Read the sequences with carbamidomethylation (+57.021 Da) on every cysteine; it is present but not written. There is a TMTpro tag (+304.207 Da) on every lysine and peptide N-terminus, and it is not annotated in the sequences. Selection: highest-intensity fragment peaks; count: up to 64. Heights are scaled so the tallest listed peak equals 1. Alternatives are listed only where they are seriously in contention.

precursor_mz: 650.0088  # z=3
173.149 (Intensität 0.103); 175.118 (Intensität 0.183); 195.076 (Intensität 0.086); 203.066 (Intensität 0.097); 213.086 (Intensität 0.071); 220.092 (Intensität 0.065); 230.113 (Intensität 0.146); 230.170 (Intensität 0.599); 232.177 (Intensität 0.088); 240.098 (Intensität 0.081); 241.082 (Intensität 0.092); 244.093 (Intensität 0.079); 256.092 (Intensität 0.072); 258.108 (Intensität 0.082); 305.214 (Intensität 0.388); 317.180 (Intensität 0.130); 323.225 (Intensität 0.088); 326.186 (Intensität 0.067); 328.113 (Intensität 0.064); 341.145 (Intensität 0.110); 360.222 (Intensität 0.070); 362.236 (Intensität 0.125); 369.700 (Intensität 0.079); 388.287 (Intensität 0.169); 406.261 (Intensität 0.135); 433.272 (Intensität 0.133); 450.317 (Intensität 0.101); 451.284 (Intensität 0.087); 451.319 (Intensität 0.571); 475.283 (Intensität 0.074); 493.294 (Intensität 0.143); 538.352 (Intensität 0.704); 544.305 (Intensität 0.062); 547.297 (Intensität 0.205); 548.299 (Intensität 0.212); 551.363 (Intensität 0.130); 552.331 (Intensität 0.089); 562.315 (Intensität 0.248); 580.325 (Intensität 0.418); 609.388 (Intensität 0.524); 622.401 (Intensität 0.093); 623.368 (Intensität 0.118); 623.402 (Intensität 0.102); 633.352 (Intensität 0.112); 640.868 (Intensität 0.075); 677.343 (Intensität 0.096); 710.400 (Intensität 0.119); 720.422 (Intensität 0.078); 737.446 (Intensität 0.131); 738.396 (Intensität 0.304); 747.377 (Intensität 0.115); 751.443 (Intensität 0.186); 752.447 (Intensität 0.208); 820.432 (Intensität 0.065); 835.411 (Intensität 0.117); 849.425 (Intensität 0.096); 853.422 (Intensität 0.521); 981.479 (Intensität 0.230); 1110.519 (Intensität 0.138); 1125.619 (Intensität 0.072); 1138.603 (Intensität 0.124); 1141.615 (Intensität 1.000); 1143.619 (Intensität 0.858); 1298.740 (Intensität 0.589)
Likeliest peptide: TSSASDQETQASK
Match confidence: high, 99%
Molecular formula: C67[13C]14H136N18[15N]4O32
Monoisotopic mass: 1947.0042 Da
Explained intensity: 43%
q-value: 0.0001
Protein match: Serine/threonine-protein kinase MRCK beta (Cdc42bpb, Q7TT50)
Protein's organism: Mus musculus
Precursor neutral mass: 1947.005 Da
Stretches of unproven order: A4-S5
Peak assignments: 538.35 = y2; 451.32 = y1; 609.39 = y3; 853.42 = b6; 580.33 = b3; 305.21 = whole tag; 738.40 = b5; 562.32 = b3-H2O; 981.48 = b7; 548.30 = y7++; 493.29 = b2; 1110.52 = b8; 406.26 = b1; 737.45 = y4; 710.40 = a5; 835.41 = b6-H2O; 633.35 = b4-H2O; 552.33 = a3; 720.42 = y4-NH3; 475.28 = b2-H2O; 360.22 = y4-H2O++

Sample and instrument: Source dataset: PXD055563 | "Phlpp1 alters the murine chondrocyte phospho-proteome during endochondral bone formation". Organism(s): Mus musculus. Sample conditions: material: chondrocytes; extract: total protein (unenriched); fraction: 07. Peptides were produced with trypsin as the protease. Instrument = Orbitrap Fusion Lumos.